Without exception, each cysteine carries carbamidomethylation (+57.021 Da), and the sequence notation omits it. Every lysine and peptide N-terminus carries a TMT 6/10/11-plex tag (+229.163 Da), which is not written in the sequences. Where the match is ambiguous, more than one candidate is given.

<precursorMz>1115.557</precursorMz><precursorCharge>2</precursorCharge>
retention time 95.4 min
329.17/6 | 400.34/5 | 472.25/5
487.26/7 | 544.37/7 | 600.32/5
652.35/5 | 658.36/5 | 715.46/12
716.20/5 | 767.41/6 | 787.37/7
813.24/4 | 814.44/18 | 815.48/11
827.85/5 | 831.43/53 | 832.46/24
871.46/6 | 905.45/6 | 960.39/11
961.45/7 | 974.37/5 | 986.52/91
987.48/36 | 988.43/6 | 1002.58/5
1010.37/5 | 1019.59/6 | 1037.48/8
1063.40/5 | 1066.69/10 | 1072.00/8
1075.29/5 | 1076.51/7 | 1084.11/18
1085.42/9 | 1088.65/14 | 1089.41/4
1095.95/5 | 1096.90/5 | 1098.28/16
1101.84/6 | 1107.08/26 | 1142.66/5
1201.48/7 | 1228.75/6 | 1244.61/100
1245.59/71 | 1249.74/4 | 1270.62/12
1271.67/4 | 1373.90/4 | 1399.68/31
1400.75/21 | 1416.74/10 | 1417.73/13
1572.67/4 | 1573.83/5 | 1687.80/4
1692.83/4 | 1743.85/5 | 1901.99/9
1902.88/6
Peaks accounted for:
831.43	y7
960.39	y8 +E
1088.65	y9 +Q
1244.61	y11 +GV
1416.74	y13 +GD
1572.67	y15 +GV
1743.85	y18 +GGG
1901.99	y20 +AS
329.17	b1 +V
400.34	b2 +A
487.26	b3 +S
544.37	b4 +G
658.36	b6 +GG
715.46	b7 +G
814.44	b8 +V
871.46	b9 +G
986.52	b10 +D
1142.66	b12 +GV
1270.62	b13 +Q
1399.68	b14 +E
815.48	b8+i
832.46	y7+i
961.45	y8+i
987.48	b10+i
1245.59	y11+i
1271.67	b13+i
1400.75	b14+i
1573.83	y15+i
1902.88	y20+i
Best hit: VASGGGGVGDGVQEPTTGNWR
Chance of being right: 99%
Molecular formula: C91[13C]4H149N28[15N]O33 | Intensity explained: 71% | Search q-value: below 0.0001 | Taxon: Homo sapiens | Residues whose order the peaks leave open: G11-V12, P15-R21

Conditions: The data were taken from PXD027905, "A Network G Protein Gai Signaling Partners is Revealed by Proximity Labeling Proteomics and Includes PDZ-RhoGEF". The origin of the sample is Homo sapiens. Cleavage enzyme: trypsin. MS instrument: Orbitrap Fusion | fragmentation: CID. Fragment tolerance: 0.5 m/z.